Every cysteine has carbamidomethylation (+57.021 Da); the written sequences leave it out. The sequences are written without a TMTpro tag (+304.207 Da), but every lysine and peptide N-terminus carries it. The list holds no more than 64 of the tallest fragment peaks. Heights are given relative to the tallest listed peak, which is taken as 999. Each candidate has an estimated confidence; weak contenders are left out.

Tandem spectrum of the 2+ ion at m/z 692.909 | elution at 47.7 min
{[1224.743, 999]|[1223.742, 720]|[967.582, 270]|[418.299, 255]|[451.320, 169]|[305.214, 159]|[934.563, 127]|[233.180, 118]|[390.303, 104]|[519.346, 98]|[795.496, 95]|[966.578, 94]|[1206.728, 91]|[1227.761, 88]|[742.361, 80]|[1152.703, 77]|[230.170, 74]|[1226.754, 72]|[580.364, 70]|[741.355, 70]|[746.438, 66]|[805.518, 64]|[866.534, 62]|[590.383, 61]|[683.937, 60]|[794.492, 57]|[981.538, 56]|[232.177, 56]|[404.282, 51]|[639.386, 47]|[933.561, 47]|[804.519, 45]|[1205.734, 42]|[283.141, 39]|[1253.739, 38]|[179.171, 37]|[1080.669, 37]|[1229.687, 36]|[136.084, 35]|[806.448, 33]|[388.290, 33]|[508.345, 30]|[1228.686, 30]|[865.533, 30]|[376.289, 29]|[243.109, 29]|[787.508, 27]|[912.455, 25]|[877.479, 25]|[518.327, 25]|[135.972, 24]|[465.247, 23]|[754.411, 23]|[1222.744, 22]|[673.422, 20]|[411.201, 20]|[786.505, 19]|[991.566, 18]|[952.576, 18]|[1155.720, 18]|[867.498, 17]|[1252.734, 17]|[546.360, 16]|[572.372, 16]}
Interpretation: VNLDMGK
Match probability: 0.90
Could also be: none
PTMs: only the fixed ones
Explained intensity: 13%
Backbone bonds with an ion: 6 of 6
Matched peaks: 305.214 is cleaved tag, 376.289 is a1, 404.282 is b1, 451.320 is y1, 508.345 is y2, 518.327 is b2, 639.386 is y3, 746.438 is b4, 754.411 is y4, 867.498 is y5, 877.479 is b5, 981.538 is y6

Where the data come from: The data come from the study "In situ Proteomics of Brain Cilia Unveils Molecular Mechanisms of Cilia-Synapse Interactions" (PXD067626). Sample from Mus musculus. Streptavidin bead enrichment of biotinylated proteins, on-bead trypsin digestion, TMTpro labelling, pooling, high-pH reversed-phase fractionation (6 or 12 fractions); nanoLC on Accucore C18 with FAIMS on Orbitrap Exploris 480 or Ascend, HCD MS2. Conditions of this sample: extract: streptavidin-enriched biotinylated proteins; fraction: fraction 7. Digestion: trypsin. The fragments were produced by HCD.